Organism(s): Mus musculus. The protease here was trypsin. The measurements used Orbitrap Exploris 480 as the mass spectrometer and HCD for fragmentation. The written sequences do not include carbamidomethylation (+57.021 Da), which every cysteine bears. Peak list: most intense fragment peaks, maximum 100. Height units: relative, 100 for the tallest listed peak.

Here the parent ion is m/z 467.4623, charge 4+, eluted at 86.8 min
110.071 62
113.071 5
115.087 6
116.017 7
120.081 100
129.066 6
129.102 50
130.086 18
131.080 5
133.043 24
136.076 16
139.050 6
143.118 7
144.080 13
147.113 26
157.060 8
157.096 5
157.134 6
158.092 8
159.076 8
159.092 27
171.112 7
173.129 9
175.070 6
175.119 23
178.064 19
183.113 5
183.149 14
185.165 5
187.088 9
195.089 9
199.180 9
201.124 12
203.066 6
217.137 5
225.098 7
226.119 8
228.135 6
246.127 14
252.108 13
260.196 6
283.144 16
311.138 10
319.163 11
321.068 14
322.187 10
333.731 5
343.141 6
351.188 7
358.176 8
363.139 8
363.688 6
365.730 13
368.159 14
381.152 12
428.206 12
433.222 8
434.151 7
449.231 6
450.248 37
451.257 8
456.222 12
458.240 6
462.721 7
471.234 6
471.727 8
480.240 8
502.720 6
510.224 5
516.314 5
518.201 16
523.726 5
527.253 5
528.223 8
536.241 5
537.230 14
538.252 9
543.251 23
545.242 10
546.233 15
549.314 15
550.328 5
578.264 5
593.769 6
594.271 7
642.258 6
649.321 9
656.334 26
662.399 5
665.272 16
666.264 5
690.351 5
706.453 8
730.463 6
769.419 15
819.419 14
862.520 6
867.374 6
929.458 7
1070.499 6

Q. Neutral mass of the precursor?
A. The neutral mass is 1865.820 Da, from (m/z − 1.00728) × 4.

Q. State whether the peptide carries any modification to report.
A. Negative.

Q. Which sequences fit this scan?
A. NKDCFICCILSHGDK
Reliability: firm
Other possibilities: -

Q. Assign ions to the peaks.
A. y1 = 147.113, y3 = 319.163, y4 = 456.222, y5 = 543.251, y6 = 656.334, y7 = 769.419, y8 = 929.458, y9^2 = 545.242, b3 = 358.176, b4 = 518.201, b5 = 665.272, y1-18 = 129.102, y1-17 = 130.086, y9-18^2 = 536.241, b2-17 = 226.119, b2-18^2 = 113.071, int(ICC) = 434.151, immonium H = 110.071, immonium F = 120.081, immonium C(cam) = 133.043

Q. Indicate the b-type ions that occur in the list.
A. b3, b4 and b5.